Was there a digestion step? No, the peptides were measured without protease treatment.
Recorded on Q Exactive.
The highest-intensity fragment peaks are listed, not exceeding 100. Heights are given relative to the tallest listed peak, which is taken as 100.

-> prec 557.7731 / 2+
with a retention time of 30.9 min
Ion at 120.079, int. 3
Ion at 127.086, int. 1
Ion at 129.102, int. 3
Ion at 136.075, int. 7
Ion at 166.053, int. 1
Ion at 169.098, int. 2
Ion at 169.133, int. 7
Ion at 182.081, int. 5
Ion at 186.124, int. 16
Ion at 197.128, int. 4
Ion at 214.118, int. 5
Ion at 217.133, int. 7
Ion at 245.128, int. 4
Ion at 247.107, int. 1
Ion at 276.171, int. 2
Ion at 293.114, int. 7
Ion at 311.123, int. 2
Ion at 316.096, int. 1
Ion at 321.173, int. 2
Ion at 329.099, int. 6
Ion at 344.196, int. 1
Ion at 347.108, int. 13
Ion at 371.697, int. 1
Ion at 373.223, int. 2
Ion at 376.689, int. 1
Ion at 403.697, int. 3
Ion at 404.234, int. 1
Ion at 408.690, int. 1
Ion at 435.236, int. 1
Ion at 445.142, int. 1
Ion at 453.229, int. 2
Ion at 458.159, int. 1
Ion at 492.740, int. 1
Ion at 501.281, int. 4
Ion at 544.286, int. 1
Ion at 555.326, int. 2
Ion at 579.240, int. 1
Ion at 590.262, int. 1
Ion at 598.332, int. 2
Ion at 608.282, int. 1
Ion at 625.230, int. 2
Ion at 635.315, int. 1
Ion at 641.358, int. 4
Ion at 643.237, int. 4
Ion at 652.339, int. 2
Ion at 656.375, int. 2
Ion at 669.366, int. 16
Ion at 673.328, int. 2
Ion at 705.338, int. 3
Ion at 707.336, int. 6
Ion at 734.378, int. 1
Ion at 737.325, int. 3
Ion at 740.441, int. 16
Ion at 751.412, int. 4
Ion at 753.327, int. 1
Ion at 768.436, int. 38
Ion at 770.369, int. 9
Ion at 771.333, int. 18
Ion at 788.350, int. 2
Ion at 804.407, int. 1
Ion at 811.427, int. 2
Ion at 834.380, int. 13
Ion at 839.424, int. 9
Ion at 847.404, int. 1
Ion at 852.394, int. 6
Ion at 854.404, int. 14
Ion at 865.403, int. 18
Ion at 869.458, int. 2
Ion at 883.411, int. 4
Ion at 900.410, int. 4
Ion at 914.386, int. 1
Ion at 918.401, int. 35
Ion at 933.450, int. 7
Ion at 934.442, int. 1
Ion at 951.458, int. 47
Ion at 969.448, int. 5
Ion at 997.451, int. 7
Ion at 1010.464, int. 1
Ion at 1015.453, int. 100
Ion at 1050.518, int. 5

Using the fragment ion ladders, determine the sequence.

The neutral mass of the precursor (m/z 557.7731, 2+) is 1113.532 Da.

y series, C-terminal end first, starting from the mass of water plus a proton (19.018):
y1 182.081: +163.063 = Y
y2 311.123: +129.042 = E
y3 458.159: +147.036 = M(+15.99)
y5 643.237: +185.078 = a gap that may be A + N, or G + Q (this step gives no order)
y6 771.333: +128.096 = K
y7 918.401: +147.068 = F
y8 1015.453: +97.052 = P
MH+ minus the last y ion: 99.09 = V

Series: b; read from: N-terminus; start: a proton (1.007):
b2 197.128: +196.121 = a gap that may be P + V (this step gives no order)
b3 344.196: +147.068 = F
b 804.407: +460.211 = a gap of unknown composition
b 933.450: +129.043 = E
From: last b ion; to: whole peptide (MH+ - H2O); difference: 163.08 = Y

So far the sequence reads VPFK<185.078>M[Oxidation]EY, with masses in place of the unread parts.

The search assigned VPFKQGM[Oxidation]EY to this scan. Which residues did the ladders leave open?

Gap 185.078 -> QG (185.080)
Peptide mass: 1113.516 Da (calculated).

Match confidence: 90%
Annotated peaks: imm(F) = 120.08 | imm(Y) = 136.08 | a2 = 169.13 | y1 = 182.08 | b2 = 197.13 | y2-H2O = 293.11 | y2 = 311.12 | b3 = 344.20 | internal PFK = 373.22 | y3 = 458.16 | internal PFKQ = 501.28 | y5-CH4SO = 579.24 | y5-H2O = 625.23 | y5 = 643.24 | internal PFKQGM[Oxidation] = 705.34 | y6-CH4SO = 707.34 | y6-H2O = 753.33 | y6 = 771.33 | b7 = 804.41 | y7-CH4SO = 854.40 | y7 = 918.40 | b8 = 933.45 | y8-CH4SO = 951.46 | y8-H2O = 997.45 | y8 = 1015.45